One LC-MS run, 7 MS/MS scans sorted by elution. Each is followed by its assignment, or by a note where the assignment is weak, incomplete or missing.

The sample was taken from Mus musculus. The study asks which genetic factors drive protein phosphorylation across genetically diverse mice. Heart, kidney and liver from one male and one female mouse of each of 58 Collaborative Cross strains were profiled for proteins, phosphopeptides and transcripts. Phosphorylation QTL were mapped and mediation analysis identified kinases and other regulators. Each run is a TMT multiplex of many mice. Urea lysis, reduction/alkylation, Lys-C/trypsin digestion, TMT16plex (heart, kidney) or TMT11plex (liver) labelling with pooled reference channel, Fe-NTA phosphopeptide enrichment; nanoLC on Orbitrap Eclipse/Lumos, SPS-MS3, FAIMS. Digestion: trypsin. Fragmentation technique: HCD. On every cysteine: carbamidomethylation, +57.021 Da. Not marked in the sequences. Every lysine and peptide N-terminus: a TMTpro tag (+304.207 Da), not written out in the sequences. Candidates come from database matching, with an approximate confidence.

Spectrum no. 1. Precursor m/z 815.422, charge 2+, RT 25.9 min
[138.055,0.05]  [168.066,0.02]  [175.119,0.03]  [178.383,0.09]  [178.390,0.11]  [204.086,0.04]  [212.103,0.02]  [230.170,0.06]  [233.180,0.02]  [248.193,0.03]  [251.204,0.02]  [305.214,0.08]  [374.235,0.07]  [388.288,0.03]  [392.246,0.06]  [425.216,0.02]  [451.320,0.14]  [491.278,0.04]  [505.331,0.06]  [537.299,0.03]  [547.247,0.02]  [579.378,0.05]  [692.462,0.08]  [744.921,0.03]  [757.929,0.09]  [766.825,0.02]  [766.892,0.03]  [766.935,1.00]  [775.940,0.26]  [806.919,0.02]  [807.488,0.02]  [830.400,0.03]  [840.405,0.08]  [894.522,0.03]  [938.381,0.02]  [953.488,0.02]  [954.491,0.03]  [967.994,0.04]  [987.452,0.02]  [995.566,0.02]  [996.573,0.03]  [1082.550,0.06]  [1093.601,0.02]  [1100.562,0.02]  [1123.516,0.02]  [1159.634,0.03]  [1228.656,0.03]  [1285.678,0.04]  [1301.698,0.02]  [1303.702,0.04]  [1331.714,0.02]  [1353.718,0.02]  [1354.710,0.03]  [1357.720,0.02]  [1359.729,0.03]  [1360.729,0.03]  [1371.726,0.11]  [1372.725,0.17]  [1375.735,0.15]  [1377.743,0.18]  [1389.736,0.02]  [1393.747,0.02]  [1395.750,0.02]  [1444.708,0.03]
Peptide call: S(+79.97)YTSDLQK
Est. probability: 75%
Next best: SYT(+79.97)SDLQK 15%
Positional isomers that this scan does not fully resolve.
From protein: LIM domain only 7 (Lmo7, A0AAQ4VMW3)
Fragment assignments (top candidate): {"cleaved tag": 305.214, "y(1)": 451.320, "b(2)-H3PO4": 537.299, "y(2)": 579.378, "y(3)": 692.462, "y(4)": 807.488, "b(5)-H3PO4": 840.405, "y(5)": 894.522, "b(5)": 938.381, "b(6)-H3PO4": 953.488, "y(6)": 995.566}

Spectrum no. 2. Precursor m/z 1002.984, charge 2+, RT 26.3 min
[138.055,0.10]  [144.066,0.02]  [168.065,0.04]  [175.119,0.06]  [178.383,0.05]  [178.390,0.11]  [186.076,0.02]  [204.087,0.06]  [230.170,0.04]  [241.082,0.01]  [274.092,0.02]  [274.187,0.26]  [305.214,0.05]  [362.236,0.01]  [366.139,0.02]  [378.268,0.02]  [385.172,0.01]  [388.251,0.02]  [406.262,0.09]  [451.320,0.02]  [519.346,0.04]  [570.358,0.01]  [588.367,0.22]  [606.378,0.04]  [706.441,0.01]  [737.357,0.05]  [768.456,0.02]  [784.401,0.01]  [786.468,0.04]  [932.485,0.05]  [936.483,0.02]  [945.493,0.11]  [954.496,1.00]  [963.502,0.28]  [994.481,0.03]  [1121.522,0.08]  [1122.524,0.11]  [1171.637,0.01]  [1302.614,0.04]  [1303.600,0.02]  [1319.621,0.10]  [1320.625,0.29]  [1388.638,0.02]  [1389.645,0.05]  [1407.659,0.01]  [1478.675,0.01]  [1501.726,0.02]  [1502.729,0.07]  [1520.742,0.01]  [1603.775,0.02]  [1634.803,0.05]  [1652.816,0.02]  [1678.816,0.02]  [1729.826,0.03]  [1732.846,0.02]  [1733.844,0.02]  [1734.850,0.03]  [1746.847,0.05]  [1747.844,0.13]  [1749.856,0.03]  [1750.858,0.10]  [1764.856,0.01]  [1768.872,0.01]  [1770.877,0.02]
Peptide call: TLS(+79.97)PTPSAEGYQDVR
Est. probability: 95%
From protein: Actin-binding LIM protein 1 (Ablim1, Q8K4G5)
Fragment assignments: {"y(1)": 175.119, "y(2)": 274.187, "cleaved tag": 305.214, "a(1)": 378.268, "internal PSAE": 385.172, "b(1)": 406.262, "b(2)": 519.346, "b(3)-H3PO4": 588.367, "y(6)": 737.357, "b(5)-H3PO4": 786.468, "y(10)": 1121.522, "y(10) M+1": 1122.524, "y(12)": 1319.621, "y(13)-H3PO4": 1388.638, "y(14)-H3PO4": 1501.726}

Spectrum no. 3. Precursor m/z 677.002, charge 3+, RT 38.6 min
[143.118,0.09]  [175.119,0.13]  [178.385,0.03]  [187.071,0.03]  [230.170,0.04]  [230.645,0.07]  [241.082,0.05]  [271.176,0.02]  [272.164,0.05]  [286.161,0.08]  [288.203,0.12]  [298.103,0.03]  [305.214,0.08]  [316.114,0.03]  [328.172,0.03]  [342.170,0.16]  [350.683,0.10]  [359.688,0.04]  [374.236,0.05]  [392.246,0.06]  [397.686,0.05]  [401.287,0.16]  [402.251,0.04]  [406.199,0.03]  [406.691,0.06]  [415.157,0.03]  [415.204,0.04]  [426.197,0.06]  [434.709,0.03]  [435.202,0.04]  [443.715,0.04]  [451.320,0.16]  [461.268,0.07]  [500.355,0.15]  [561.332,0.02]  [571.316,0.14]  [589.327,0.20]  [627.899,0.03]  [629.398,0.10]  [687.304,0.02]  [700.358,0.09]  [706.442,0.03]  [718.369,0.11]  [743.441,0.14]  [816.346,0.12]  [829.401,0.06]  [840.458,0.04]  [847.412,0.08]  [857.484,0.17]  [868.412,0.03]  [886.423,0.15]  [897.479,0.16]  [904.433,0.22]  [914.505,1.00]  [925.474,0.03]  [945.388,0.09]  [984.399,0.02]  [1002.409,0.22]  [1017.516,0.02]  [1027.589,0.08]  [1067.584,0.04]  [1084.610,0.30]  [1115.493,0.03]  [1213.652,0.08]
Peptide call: SS(+79.97)QEEGIGNNEVILR
Est. probability: 85%
Next best: S(+79.97)SQEEGIGNNEVILR 10%
Positional isomers that this scan does not fully resolve.
From protein: Apolipoprotein N (Apon, G3X9D6)
Fragment assignments (top candidate): {"y(1)": 175.119, "internal EG": 187.071, "y(2)-NH3": 271.176, "y(2)": 288.203, "internal EEG-H2O": 298.103, "cleaved tag": 305.214, "internal EEG": 316.114, "b(1)": 392.246, "y(3)": 401.287, "internal GNNE": 415.157, "b(2)-H3PO4": 461.268, "y(4)": 500.355, "b(3)-H3PO4": 589.327, "y(5)": 629.398, "b(3)": 687.304, "b(4)-H3PO4": 718.369, "y(6)": 743.441, "b(4)": 816.346, "y(7)-NH3": 840.458, "b(5)-H3PO4": 847.412, "y(7)": 857.484, "y(8)-NH3": 897.479, "b(6)-H3PO4": 904.433, "y(8)": 914.505, "b(5)": 945.388, "b(6)-H2O": 984.399, "b(6)": 1002.409, "b(7)-H3PO4": 1017.516, "y(9)": 1027.589, "y(10)-NH3": 1067.584, "y(10)": 1084.610, "b(7)": 1115.493, "y(11)": 1213.652}

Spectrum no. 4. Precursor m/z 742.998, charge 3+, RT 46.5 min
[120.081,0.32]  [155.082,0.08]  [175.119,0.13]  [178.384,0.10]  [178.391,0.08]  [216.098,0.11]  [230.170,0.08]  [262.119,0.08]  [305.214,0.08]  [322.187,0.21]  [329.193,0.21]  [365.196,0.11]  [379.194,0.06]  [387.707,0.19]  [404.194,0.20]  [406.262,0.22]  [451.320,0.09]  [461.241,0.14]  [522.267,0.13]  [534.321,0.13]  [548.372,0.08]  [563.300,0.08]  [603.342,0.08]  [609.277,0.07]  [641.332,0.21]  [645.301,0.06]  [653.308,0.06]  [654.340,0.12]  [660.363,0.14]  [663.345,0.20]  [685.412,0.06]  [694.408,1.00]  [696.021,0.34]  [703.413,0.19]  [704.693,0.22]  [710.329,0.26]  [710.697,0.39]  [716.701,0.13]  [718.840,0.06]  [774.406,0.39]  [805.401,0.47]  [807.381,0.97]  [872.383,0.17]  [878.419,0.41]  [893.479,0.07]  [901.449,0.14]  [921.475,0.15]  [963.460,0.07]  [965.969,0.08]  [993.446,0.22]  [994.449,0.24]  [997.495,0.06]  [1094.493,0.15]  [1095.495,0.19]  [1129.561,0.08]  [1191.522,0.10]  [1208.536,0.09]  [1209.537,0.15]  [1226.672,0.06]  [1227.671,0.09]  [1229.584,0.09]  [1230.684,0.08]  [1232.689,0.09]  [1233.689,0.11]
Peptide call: TQS(+79.97)GNFNTDAPGMAEFR
Est. probability: 99%
From protein: Liprin-beta-2 (Ppfibp2, O35711)
Fragment assignments: {"imm. F": 120.081, "internal PG": 155.082, "y(1)": 175.119, "internal NT": 216.098, "internal NF": 262.119, "cleaved tag": 305.214, "y(2)": 322.187, "y(7)++": 404.194, "b(1)": 406.262, "y(4)": 522.267, "b(2)": 534.321, "b(3)-H3PO4": 603.342, "y(5)": 653.308, "b(4)-H3PO4": 660.363, "y(6)": 710.329, "b(5)-H3PO4": 774.406, "y(7)": 807.381, "b(5)": 872.383, "y(8)": 878.419, "b(6)-H3PO4": 921.475, "y(9)": 993.446, "y(9) M+1": 994.449, "y(10)": 1094.493, "y(10) M+1": 1095.495, "y(11)": 1208.536}

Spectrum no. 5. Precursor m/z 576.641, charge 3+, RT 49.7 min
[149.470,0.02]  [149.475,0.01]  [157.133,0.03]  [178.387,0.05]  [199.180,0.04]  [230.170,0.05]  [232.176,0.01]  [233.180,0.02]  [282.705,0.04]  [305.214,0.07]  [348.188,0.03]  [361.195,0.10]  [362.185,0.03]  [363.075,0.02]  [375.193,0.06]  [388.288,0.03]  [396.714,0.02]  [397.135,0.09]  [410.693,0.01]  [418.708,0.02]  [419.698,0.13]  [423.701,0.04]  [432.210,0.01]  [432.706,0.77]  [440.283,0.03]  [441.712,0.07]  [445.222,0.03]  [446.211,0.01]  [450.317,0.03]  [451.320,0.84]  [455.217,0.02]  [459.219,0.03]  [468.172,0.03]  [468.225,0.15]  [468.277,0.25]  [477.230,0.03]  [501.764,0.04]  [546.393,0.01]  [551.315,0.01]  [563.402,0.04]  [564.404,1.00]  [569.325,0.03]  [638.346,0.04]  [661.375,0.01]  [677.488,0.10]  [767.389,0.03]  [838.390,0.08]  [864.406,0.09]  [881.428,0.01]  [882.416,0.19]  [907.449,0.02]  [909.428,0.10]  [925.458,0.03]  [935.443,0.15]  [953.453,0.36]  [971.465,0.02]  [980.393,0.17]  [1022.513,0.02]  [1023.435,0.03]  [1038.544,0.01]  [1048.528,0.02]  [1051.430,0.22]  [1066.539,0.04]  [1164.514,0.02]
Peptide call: YTS(+79.97)EDAILK
Est. probability: 95%
From protein: Roundabout homolog 4 (Robo4, Q8C310)
Fragment assignments: {"y(2)++": 282.705, "cleaved tag": 305.214, "a(1)": 440.283, "y(1)": 451.320, "b(1)": 468.277, "y(2)-H2O": 546.393, "b(2)-H2O": 551.315, "y(2)": 564.404, "b(2)": 569.325, "b(3)-H3PO4": 638.346, "y(3)": 677.488, "b(4)-H3PO4": 767.389, "b(5)-H3PO4": 882.416, "b(6)-H3PO4": 953.453, "b(5)": 980.393, "a(6)": 1023.435, "b(6)": 1051.430, "b(7)-H3PO4": 1066.539, "b(7)": 1164.514}

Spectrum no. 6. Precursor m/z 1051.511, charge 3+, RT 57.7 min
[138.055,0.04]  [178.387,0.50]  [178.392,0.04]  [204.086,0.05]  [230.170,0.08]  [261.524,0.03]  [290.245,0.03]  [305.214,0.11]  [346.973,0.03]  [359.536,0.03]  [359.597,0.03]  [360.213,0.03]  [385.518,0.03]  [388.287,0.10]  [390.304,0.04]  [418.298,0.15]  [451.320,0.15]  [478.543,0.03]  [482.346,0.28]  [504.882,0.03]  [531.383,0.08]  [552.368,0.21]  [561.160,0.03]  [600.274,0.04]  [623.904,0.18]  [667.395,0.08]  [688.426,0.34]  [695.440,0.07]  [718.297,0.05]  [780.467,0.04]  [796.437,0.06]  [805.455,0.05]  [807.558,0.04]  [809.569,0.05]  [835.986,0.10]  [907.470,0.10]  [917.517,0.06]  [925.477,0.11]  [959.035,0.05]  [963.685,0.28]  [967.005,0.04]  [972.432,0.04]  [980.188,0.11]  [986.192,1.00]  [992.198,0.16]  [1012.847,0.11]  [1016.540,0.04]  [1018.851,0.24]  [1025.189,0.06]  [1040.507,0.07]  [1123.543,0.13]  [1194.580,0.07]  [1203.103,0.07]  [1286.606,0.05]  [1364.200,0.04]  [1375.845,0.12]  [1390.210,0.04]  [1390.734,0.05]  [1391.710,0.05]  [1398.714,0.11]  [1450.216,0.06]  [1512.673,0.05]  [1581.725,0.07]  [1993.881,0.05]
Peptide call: LLKPGEEPS(+79.97)EYT(+79.97)DEEDTK
Est. probability: 98%
From protein: Membrane-associated progesterone receptor component 2 (Pgrmc2, Q80UU9)
Fragment assignments: {"cleaved tag": 305.214, "a(1)": 390.304, "b(1)": 418.298, "y(1)": 451.320, "b(3)++": 482.346, "b(2)": 531.383, "y(2)": 552.368, "b(6)++": 623.904, "y(3)": 667.395, "b(7)++": 688.426, "y(4)": 796.437, "b(10)-H3PO4++": 835.986, "y(5)-H2O": 907.470, "b(11)-H3PO4++": 917.517, "y(5)": 925.477, "b(3)": 963.685, "prec-H3PO4+++": 1018.851, "y(6)": 1040.507, "y(7)-H3PO4": 1123.543, "b(15)-H3PO4++": 1194.580, "y(8)-H3PO4": 1286.606, "b(7)": 1375.845}

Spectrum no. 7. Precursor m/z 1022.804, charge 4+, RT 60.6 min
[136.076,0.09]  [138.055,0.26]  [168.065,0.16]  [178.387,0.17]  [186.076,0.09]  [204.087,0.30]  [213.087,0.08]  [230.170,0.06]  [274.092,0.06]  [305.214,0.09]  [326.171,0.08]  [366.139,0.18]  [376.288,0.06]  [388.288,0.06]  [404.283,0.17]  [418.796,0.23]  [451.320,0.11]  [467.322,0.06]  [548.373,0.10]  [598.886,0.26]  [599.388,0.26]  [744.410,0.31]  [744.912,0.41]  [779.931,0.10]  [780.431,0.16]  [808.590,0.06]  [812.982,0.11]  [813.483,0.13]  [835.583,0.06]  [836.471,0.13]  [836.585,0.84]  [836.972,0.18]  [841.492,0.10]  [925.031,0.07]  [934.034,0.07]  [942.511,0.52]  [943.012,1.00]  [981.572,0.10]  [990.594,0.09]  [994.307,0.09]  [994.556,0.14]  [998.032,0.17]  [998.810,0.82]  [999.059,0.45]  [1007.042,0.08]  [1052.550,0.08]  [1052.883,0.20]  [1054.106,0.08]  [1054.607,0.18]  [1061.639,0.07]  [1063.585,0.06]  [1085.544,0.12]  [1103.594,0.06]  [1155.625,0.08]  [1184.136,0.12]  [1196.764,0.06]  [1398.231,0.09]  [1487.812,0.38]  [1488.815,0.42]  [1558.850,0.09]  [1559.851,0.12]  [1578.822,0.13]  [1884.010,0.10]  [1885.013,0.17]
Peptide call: VKPPPS(+79.97)PTTEGPSLQPDLAPEEAAGTQRPK
Est. probability: 90%
From protein: PALM2-AKAP2 fusion protein (Pakap, O54931)
Fragment assignments: {"cleaved tag": 305.214, "internal PDL": 326.171, "a(1)": 376.288, "b(1)": 404.283, "b(2)++": 418.796, "y(1)": 451.320, "b(3)++": 467.322, "y(2)": 548.373, "b(6)-H3PO4++": 598.886, "b(6)-H3PO4++ M+1": 599.388, "y(11)++": 744.410, "y(11)++ M+1": 744.912, "y(12)++": 779.931, "y(12)++ M+1": 780.431, "a(2)": 808.590, "b(10)-H3PO4++": 812.982, "b(10)-H3PO4++ M+1": 813.483, "y(13)++": 836.471, "b(2)": 836.585, "y(13)++ M+1": 836.972, "b(11)-H3PO4++": 841.492, "y(15)++": 942.511, "y(15)++ M+1": 943.012, "y(6)": 990.594, "y(16)-NH3++": 998.032, "b(15)-H3PO4++": 1054.106, "b(15)-H3PO4++ M+1": 1054.607, "y(7)": 1061.639, "b(6)-H3PO4": 1196.764, "y(11)": 1487.812, "y(11) M+1": 1488.815, "y(12)": 1558.850, "y(12) M+1": 1559.851, "y(15)": 1884.010, "y(15) M+1": 1885.013}